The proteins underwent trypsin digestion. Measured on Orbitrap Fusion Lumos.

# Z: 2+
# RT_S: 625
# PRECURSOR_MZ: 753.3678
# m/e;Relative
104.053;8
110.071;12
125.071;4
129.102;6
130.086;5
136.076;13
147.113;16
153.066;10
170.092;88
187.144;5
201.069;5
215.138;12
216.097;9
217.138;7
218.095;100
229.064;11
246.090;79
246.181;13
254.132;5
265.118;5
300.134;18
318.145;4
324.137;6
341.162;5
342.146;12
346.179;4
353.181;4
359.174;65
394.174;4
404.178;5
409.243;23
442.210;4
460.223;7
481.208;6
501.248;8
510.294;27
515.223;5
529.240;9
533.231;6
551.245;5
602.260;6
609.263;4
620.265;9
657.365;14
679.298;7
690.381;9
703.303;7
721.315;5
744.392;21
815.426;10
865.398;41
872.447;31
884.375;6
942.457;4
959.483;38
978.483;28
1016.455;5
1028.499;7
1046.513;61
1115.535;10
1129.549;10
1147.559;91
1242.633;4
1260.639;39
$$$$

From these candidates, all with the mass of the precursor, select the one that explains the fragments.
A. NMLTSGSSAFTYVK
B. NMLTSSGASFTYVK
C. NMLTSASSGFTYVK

B - NMLTSSGASFTYVK. b and y ion matches: 13 for A, 15 for B and 12 for C.

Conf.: confident
Peaks accounted for: y(1) (147.113); y(2) (246.181); y(3) (409.243); y(4) (510.294); y(5) (657.365); y(6) (744.392); y(7) (815.426); y(8) (872.447); y(9) (959.483); y(10) (1046.513); y(11) (1147.559); y(12) (1260.639); b(2) (246.090); b(3) (359.174); b(4) (460.223); y(1)-H2O (129.102); y(1)-NH3 (130.086); y(9)-NH3 (942.457); y(10)-H2O (1028.499); y(11)-H2O (1129.549); y(12)-H2O (1242.633); b(2)-NH3 (229.064); b(3)-H2O (341.162); b(3)-NH3 (342.146); b(4)-H2O (442.210); b(5)-H2O (529.240); a(2) (218.095); internal LT-CO (187.144); internal LT (215.138); internal SGA (216.097); internal TY (265.118); internal MLT (346.179); M immonium (104.053); Y immonium (136.076)